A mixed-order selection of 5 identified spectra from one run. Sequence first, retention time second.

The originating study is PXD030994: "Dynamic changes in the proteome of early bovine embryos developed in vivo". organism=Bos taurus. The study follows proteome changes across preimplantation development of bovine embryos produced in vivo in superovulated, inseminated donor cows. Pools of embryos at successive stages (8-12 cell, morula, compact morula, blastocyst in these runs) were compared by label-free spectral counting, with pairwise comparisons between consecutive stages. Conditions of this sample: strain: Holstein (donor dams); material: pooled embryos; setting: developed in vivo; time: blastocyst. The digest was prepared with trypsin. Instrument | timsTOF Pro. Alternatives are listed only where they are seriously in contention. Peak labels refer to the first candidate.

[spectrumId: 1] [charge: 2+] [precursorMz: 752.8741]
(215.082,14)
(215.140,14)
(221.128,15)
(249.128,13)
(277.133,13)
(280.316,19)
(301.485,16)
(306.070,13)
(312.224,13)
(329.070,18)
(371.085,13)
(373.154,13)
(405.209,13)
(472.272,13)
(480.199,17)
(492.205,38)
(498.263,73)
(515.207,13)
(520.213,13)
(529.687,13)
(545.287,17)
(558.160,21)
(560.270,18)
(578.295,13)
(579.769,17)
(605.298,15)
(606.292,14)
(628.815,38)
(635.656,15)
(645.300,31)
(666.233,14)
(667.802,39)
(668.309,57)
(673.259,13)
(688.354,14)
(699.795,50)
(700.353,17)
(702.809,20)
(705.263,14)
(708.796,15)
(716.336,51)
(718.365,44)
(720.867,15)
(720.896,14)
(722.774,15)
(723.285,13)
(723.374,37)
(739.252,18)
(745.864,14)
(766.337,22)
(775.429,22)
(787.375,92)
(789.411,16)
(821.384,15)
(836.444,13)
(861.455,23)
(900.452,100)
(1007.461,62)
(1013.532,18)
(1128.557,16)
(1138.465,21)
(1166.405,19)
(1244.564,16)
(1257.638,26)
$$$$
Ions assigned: 498.263 -> y4, 645.300 -> y5 +M(ox), 716.336 -> y6 +A, 787.375 -> y7 +A, 900.452 -> y8 +L, 1013.532 -> y9 +I, 1128.557 -> y10 +D, 628.815 -> y11^2 +Q, 249.128 -> b2 +TF, 492.205 -> b4 +QD, 605.298 -> b5 +I, 718.365 -> b6 +L, 789.411 -> b7 +A, 1007.461 -> b9 +AM(ox), 723.374 -> y7-64, 700.353 -> b6-18, 221.128 -> a2
Rank 1: TFQDILAAM(ox)PEPR
Certainty: very strong
Alternatives: none
Recorded at 60.3 min

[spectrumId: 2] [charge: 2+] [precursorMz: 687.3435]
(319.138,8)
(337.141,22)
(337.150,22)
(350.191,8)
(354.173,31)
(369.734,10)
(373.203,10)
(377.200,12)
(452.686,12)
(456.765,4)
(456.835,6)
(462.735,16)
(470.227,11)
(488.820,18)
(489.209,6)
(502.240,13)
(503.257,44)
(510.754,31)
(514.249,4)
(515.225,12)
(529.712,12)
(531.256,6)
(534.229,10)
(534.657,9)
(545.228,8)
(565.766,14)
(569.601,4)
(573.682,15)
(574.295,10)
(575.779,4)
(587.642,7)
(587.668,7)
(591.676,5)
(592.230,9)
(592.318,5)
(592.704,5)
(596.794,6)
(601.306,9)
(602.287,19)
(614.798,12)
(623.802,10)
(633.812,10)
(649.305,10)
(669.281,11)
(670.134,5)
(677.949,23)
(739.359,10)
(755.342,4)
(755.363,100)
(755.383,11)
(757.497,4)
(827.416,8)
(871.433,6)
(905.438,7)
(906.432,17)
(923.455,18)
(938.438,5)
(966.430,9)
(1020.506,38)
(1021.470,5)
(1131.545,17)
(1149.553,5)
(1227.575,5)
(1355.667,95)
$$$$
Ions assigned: 373.203 -> y3 +PEK, 601.306 -> y5 +NN, 755.363 -> y7 +PG, 923.455 -> y9 +PA, 1020.506 -> y10 +P, 510.754 -> y10^2, 354.173 -> b3 +QPQ, 1227.575 -> b12, 470.227 -> y4-17, 905.438 -> y9-18, 906.432 -> y9-17, 502.240 -> y10-17^2, 1131.545 -> y11-17, 614.798 -> y12-17^2, 337.150 -> b3-17, 531.256 -> b5-17, 602.287 -> b6-17, 755.383 -> b8-18
Rank 1: QPQPPAPGNNPEK
Certainty: very strong
Alternatives: none
Recorded at 13.6 min

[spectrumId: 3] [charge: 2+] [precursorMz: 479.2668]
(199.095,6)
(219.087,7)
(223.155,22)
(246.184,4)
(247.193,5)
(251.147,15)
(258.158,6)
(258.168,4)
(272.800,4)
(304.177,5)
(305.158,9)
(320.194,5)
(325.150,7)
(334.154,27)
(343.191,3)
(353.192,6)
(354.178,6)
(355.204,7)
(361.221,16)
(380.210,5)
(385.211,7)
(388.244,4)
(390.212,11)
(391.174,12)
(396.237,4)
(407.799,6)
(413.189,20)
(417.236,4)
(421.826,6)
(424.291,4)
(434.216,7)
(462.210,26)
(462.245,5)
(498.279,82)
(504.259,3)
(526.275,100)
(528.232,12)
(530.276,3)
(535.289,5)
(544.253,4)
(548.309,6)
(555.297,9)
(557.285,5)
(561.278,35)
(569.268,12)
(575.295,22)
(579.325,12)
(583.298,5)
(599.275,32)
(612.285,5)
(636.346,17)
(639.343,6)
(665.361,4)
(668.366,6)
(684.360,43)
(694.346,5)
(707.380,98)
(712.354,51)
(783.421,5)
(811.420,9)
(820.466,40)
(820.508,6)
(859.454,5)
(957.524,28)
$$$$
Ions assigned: 246.184 -> y2 +VK, 579.325 -> y4 +FW, 636.346 -> y5 +G, 707.380 -> y6 +A, 820.466 -> y7 +I, 251.147 -> b2 +HI, 526.275 -> b5 +AGF, 712.354 -> b6 +W, 811.420 -> b7 +V, 304.177 -> b3-18, 694.346 -> b6-18, 223.155 -> a2, 498.279 -> a5, 684.360 -> a6, 783.421 -> a7, 957.524 -> parent, 391.174 -> GFW internal, 462.210 -> AGFW internal
Rank 1: HIAGFWVK
Certainty: very strong
Alternatives: none
Recorded at 35.8 min

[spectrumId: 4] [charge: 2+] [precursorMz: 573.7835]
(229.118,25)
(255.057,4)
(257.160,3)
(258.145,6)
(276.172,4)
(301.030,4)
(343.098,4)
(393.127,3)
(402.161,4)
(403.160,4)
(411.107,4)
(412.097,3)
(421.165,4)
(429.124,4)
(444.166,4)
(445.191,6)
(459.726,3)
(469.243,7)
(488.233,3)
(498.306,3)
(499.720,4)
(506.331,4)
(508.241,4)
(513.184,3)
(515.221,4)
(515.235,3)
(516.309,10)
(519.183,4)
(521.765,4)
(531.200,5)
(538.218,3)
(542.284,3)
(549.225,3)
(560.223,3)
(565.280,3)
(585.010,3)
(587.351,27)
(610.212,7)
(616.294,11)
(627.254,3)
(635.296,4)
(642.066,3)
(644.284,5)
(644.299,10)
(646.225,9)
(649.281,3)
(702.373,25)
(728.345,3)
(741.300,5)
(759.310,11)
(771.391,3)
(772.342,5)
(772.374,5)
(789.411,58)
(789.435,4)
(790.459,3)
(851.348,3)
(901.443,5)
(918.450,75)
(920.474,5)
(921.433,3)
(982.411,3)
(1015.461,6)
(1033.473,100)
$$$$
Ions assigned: 516.309 -> y4, 587.351 -> y5 +A, 702.373 -> y6 +D, 789.411 -> y7 +S, 918.450 -> y8 +E, 459.726 -> y8^2, 1033.473 -> y9 +D, 229.118 -> b2 +ID, 445.191 -> b4 +ES, 560.223 -> b5 +D, 759.310 -> b7 +AQ, 257.160 -> y2-18, 258.145 -> y2-17, 771.391 -> y7-18, 772.374 -> y7-17, 1015.461 -> y9-18, 508.241 -> y9-18^2, 741.300 -> b7-18, 565.280 -> parent-17^2, 402.161 -> SDAQ internal
Rank 1: IDESDAQIQK
Certainty: very strong
Alternatives: none
Recorded at 17.0 min

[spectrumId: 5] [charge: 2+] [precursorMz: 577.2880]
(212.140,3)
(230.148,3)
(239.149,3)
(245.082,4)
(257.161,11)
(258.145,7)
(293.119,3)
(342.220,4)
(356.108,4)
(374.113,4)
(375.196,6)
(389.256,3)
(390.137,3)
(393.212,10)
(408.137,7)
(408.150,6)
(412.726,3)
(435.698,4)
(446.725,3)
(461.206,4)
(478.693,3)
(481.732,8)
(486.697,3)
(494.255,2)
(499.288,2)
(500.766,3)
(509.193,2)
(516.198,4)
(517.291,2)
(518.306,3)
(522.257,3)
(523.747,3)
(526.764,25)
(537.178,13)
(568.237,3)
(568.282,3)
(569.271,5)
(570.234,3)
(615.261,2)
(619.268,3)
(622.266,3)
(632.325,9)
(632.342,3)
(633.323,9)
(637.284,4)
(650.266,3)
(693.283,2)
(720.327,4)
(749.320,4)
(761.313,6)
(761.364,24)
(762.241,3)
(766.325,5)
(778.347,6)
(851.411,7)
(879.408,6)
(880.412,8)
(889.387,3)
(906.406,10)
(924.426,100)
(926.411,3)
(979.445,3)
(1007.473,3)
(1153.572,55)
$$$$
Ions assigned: 517.291 -> y4, 632.325 -> y5 +D, 761.364 -> y6 +E, 924.426 -> y7 +Y, 526.764 -> y8^2 +K, 230.148 -> b2 +TK, 393.212 -> b3 +Y, 522.257 -> b4 +E, 637.284 -> b5 +D, 766.325 -> b6 +E, 879.408 -> b7 +I, 1007.473 -> b8 +Q, 257.161 -> y2-18, 258.145 -> y2-17, 499.288 -> y4-18, 906.406 -> y7-18, 212.140 -> b2-18, 375.196 -> b3-18, 619.268 -> b5-18, 851.411 -> a7, 568.282 -> parent-18^2, 1153.572 -> parent, 408.137 -> YED internal, 537.178 -> YEDE internal
Rank 1: TKYEDEIQK
Certainty: very strong
Alternatives: none
Recorded at 8.6 min